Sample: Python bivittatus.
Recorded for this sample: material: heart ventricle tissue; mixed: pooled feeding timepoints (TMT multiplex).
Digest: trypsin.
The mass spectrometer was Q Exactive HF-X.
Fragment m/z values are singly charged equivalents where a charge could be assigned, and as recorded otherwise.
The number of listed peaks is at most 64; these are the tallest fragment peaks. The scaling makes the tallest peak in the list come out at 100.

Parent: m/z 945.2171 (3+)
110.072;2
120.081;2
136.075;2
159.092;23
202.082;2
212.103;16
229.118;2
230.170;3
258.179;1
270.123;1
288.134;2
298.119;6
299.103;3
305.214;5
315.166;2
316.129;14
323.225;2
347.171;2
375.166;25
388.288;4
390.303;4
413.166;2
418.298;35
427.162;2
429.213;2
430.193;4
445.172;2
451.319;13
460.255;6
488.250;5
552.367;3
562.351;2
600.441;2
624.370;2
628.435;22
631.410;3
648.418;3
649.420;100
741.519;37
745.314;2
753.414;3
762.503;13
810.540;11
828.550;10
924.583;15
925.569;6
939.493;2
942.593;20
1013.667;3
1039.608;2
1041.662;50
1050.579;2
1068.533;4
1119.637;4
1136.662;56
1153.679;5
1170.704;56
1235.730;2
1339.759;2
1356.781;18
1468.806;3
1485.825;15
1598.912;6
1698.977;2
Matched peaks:
y(1)+	451.319
y(2)+	552.367
y(3)+	649.420
y(4)+	762.503
y(5)+	925.569
y(6)+	1039.608
y(7)+	1136.662
y(8)+	1235.730
b(1)+	418.298
b(3)+	628.435
b(4)+	741.519
b(5)+	828.550
b(6)+	942.593
b(7)+	1041.662
b(8)+	1170.704
b(9)+	1356.781
b(10)+	1485.825
b(11)+	1598.912
y(3)-H2O+	631.410
y(7)-NH3+	1119.637
b(5)-H2O+	810.540
b(6)-H2O+	924.583
b(8)-NH3+	1153.679
b(9)-NH3+	1339.759
b(10)-NH3+	1468.806
a(1)+	390.303
a(3)+	600.441
a(7)+	1013.667
int. SN	202.082
int. PN	212.103
int. VE	229.118
int. EW-CO	288.134
int. EW-H2O	298.119
int. ISN	315.166
int. EW	316.129
int. PNY	375.166
int. EWE-H2O	427.162
int. WEL	429.213
int. SNVE	430.193
int. EWE	445.172
int. PNYL	488.250
int. PIISNV	624.370
immonium Y	136.075
immonium W	159.092
cleaved tag	305.214
Possible peptides: {"(tmtpro)-IPIISNVEWELVPNYLPTK(tmtpro)": "confident"}
Elemental formula: C122[13C]14H215N25[15N]4O35
Error: +0.3 ppm
Share of listed intensity explained: 93%